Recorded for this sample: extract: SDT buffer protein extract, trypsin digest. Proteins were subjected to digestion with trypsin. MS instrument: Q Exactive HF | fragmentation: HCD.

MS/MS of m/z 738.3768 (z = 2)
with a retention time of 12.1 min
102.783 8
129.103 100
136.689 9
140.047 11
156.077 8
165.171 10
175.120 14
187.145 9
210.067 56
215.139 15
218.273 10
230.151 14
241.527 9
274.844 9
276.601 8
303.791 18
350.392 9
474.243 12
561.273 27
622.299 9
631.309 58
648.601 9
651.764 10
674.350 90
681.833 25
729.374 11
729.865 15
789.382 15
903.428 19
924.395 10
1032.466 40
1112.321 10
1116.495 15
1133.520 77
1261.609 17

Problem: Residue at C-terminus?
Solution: Arginine [R].

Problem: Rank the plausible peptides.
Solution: LTKTENDLSNANR 0.99

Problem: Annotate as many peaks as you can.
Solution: 175.12 = y1, 187.15 = a2, 215.14 = b2, 230.15 = TK internal, 474.24 = y4, 561.27 = y5, 622.30 = y11-18(2+), 631.31 = y11(2+), 674.35 = y6, 681.83 = y12(2+), 729.37 = p-18(2+), 729.87 = p-17(2+), 789.38 = y7, 903.43 = y8, 1032.47 = y9, 1116.50 = y10-17, 1133.52 = y10, 1261.61 = y11

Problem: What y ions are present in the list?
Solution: y1, y4, y5, y6, y7, y8, y9, y10, y11 and y12.

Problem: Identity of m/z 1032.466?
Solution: m/z 1032.466 = y9; the last 9 residues (ENDLSNANR), charge 1+.

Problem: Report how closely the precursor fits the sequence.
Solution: Computed m/z 738.3761, giving +1.0 ppm error.

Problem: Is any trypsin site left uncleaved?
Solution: Number missed: 1, directly after K3.